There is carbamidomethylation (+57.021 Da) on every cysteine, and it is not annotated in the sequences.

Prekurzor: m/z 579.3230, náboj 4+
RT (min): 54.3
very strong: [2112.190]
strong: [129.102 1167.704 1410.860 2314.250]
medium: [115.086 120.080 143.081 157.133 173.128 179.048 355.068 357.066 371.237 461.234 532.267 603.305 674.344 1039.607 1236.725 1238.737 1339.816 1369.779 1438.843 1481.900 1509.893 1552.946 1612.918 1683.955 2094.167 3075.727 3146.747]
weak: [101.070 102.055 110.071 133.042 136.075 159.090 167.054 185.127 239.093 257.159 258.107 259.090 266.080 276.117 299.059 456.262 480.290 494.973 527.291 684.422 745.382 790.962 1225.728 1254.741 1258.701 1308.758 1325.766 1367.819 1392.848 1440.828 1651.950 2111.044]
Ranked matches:
1. SDPRLRQFLQKSLAAAAGKQE [probable, 90%]
Elemental formula: C100H168N32O31
Calculated mass: 2313.2553 Da
Precursor error: +3.3 ppm
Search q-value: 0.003
Source protein: Somatostatin (SST, P61278)
Location: 27-47
Residues whose order the peaks leave open: S1-D2, P3-K11, S12-L13, G18-K19, Q20-E21
Ion assignments: 101.070 -> immonium Q, 102.055 -> immonium E, 120.080 -> immonium F, 257.159 -> internal AGK, 258.107 -> y2-H2O, 259.090 -> y2-NH3, 276.117 -> y2, 461.234 -> y4, 532.267 -> y5, 603.305 -> y6, 674.344 -> y7, 745.382 -> y8, 1369.779 -> b11, 2094.167 -> y19-H2O, 2112.190 -> y19, 2314.250 -> prec

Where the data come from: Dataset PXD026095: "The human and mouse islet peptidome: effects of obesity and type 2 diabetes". Species in the dataset: Homo sapiens and Mus musculus. Was there a digestion step? No, the peptides were measured without protease treatment. MS instrument: Q Exactive.